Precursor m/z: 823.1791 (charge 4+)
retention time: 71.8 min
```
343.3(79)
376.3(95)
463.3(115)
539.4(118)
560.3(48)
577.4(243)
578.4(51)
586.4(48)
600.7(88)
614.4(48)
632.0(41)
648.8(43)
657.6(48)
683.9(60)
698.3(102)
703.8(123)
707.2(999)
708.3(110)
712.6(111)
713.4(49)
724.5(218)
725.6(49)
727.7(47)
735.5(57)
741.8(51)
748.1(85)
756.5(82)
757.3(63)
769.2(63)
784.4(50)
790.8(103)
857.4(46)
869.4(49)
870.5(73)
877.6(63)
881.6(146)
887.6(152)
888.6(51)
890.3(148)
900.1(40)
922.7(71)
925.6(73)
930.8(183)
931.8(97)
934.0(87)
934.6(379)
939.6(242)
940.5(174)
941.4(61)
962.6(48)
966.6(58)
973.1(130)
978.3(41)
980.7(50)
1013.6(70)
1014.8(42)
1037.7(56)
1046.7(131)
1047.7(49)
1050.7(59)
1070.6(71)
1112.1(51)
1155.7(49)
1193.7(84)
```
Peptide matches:
  [+229.1629]-LPVGGGTSDWNVVQNLGSGATYYFNSK[+229.1629] - 0.99
Mods: a TMT 6/10/11-plex tag on the N-terminus and a TMT 6/10/11-plex tag on K27 | Elemental formula: C143[13C]8H227N35[15N]2O45 | Theoretical neutral mass: 3288.6821 Da | Mass error: +1.6 ppm | Bonds covered: 14 of 26 | Precursor neutral mass: 3288.687 Da | Residues the ladder does not order: P2-V3, G4-D9, W10-V12, Q14-N15, S18-T21
Explained peaks: 376.3 (y1 +K[+229.1629]), 463.3 (y2 +S), 577.4 (y3 +N), 724.5 (y4 +F), 887.6 (y5 +Y), 1050.7 (y6 +Y), 683.9 (y10^2), 712.6 (y11^2 +G), 890.3 (y14^2 +QNL), 939.6 (y15^2 +V), 343.3 (b1 +[+229.1629]-L), 539.4 (b3 +PV), 1013.6 (b9), 707.2 (b12^2 +WNV), 756.5 (b13^2 +V), 877.6 (b15^2 +QN), 934.0 (b16^2 +L), 962.6 (b17^2 +G), 560.3 (y3-17), 725.6 (y4 isotope), 888.6 (y5 isotope), 1014.8 (b9 isotope)

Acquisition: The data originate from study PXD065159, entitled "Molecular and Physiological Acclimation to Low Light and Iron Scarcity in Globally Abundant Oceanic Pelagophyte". Biological source: Pelagomonas calceolata. Experimental condition: strain: CCMP1756; material: cells; medium: Aquil synthetic seawater; mixed conditions: iron replete, deplete and resupply at high and low light, day and night, plus pooled reference; fraction: 9. Digested with trypsin. Fragmentation was carried out by CID, with LTQ Orbitrap Velos as the instrument. MS2 resolution: low (0.5 m/z tolerance).